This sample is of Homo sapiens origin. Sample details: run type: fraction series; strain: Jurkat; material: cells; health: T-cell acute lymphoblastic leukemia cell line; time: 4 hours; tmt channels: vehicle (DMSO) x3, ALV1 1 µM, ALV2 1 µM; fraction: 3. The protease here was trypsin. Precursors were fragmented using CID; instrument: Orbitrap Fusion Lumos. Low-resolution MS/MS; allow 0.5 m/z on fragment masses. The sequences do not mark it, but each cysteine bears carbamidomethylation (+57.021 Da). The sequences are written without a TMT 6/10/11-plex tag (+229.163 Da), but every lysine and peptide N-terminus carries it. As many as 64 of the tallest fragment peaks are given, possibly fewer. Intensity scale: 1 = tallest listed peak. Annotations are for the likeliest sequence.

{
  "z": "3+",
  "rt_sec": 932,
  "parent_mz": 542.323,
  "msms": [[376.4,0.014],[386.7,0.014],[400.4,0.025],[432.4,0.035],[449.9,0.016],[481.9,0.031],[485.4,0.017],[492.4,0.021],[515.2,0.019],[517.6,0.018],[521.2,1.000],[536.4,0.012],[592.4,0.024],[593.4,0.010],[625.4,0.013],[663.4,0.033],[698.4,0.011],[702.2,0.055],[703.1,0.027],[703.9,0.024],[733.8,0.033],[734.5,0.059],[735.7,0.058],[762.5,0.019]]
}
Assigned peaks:
592.4	y3 +SEK
663.4	y4 +A
762.5	y5 +V
734.5	b2 +KM(+15.99)
432.4	b3++ +E
481.9	b4++ +V
593.4	y3 iso1
Match: KM(+15.99)EVASEK (confidence 90%)
Calculated mass: 1623.9474 Da; Intensity explained: 13%; Backbone bonds with an ion: 4 of 7; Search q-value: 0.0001; Source protein: Nuclear pore complex protein Nup50 (NUP50, Q9UKX7); Residues: 250-257; Neutral mass: 1623.947 Da; Residues the ladder does not order: K1-M2, S6-K8